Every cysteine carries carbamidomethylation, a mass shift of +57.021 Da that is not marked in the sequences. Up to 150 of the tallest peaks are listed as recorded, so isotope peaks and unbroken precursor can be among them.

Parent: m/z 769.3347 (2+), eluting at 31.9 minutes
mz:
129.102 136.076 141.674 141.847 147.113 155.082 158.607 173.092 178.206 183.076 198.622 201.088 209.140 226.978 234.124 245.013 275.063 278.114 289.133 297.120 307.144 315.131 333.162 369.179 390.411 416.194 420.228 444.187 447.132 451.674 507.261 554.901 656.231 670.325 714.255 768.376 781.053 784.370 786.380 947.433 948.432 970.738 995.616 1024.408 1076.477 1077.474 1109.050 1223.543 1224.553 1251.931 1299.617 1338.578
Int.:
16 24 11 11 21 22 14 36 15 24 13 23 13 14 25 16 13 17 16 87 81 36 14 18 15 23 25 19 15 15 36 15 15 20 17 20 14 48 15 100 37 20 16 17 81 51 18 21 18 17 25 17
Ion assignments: y1-H2O (129.10), imm. Y (136.08), y1 (147.11), a2 (173.09), b2-H2O (183.08), b2 (201.09), int YN (278.11), y2-H2O (289.13), b3-H2O (297.12), y2 (307.14), b3 (315.13), y3 (420.23), b4-H2O (444.19), y4 (507.26), y5 (670.33), y6 (784.37), y7 (947.43), y7 isotope (948.43), y8 (1076.48), y8 isotope (1077.47), y9 (1223.54), y9 isotope (1224.55)
Peptide call: EANFEYNYSLCK (0.99)
Modifications: only the fixed ones
Elemental formula: C68H96N16O23S
Theoretical neutral mass: 1536.6555 Da
Precursor mass error: -0.4 ppm
Cleavages seen: 10 of 11
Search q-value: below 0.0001
Protein's organism: Flavobacterium johnsoniae
Neutral mass: 1536.655 Da
Stretches of unproven order: E1-A2

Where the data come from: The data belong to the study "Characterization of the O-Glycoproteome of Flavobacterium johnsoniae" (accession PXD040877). Sample from Flavobacterium johnsoniae UW101. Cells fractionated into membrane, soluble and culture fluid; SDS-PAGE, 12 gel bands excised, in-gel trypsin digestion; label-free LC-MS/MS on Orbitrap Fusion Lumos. The sample: strain: UW101; extract: SDS-PAGE gel bands, trypsin digest. Cleavage enzyme: trypsin. The mass spectrometer used for acquisition was Orbitrap Fusion Lumos.